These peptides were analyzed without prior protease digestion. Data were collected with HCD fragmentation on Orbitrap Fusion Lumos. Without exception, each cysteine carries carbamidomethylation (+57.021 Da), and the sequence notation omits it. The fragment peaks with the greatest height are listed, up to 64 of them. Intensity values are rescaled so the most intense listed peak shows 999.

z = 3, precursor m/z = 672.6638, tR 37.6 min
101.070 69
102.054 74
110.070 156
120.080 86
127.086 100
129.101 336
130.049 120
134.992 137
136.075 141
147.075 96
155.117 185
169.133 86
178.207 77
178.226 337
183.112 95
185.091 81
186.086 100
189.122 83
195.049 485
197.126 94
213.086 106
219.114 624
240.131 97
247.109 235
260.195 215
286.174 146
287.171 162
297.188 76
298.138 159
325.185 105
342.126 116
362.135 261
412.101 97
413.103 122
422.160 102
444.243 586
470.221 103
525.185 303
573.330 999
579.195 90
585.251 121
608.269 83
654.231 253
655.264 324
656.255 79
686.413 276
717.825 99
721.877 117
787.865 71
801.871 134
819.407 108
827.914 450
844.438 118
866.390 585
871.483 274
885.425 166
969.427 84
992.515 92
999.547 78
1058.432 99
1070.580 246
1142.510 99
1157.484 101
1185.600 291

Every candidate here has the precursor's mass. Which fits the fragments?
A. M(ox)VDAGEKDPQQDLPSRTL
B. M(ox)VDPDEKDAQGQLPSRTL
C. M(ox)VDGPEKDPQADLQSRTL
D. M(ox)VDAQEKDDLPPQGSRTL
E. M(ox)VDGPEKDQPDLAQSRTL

Candidate B. Matched b and y ions by option: 8 for A, 12 for B, 4 for C, 4 for D and 4 for E.

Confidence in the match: confident
Fragment assignments: y5 573.330 | a2 219.114 | y15++ 827.914 | y11 1185.600 | y6 686.413 | y8 871.483 | b3 362.135 | y10 1070.580 | b2 247.109 | y16++ 885.425 | y5++ 287.171 | b3-CH4SO 298.138 | y13++ 721.877 | int. PDE 342.126 | y15-NH3++ 819.407 | int. PDEK 470.221 | b2-CH4SO 183.112 | y9 999.547 | imm. E 102.054 | imm. Q 101.070